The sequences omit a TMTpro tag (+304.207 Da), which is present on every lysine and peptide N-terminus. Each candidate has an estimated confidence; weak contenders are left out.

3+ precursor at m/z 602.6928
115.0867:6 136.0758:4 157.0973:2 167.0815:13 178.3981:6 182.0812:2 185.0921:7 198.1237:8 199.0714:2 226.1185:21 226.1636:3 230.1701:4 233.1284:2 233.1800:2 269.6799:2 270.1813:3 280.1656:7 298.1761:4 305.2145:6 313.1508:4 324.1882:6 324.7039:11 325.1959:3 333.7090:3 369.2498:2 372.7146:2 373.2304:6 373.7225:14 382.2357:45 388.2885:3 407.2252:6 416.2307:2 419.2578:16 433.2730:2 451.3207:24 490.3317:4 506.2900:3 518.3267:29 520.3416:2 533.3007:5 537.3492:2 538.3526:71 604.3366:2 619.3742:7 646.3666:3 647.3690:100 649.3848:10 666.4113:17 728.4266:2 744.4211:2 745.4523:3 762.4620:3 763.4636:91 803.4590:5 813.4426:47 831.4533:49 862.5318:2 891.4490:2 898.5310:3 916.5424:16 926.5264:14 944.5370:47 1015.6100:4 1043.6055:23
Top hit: NVEPSLVPQSK (99%)
Modifications: only the fixed ones
Molecular formula: C68[13C]14H138N16[15N]4O24
Calculated monoisotopic mass: 1805.0544 Da
Error: +1.2 ppm
Backbone bonds with an ion: 10 of 10
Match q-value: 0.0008
Protein match: Altered inheritance of mitochondria protein 3 (AIM3, P38266)
Protein positions: 627-637
Species: Saccharomyces cerevisiae
Precursor neutral mass: 1805.057 Da
Peak assignments: 157.0973 is int. PS-CO; 167.0815 is int. PS-H2O; 185.0921 is int. PS; 198.1237 is int. PQ-CO; 226.1185 is int. PQ; 226.1636 is y1²⁺; 269.6799 is y2²⁺; 280.1656 is int. PSL-H2O; 298.1761 is int. PSL; 305.2145 is intact tag; 313.1508 is int. PQS; 324.7039 is y3-H2O²⁺; 325.1959 is y3-NH3²⁺; 333.7090 is y3²⁺; 373.2304 is y4-H2O²⁺; 373.7225 is y4-NH3²⁺; 382.2357 is y4²⁺; 419.2578 is b1; 451.3207 is y1; 490.3317 is a2; 518.3267 is b2; 520.3416 is y2-H2O; 538.3526 is y2; 619.3742 is a3; 647.3690 is b3; 649.3848 is y3-NH3; 666.4113 is y3; 744.4211 is b4; 745.4523 is y4-H2O; 763.4636 is y4; 803.4590 is a5; 813.4426 is b5-H2O; 831.4533 is b5; 862.5318 is y5; 916.5424 is a6; 926.5264 is b6-H2O; 944.5370 is b6; 1015.6100 is a7; 1043.6055 is b7

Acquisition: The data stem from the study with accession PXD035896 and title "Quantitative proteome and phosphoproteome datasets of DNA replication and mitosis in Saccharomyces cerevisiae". The sample analysed here came from Saccharomyces cerevisiae. Conditions of this sample: strain: W303; material: cells; genotype: wild type; medium: YEPD (yeast extract, peptone, glucose); method: TMT isobaric labelling. enzyme=trypsin. Peptides were fragmented with HCD.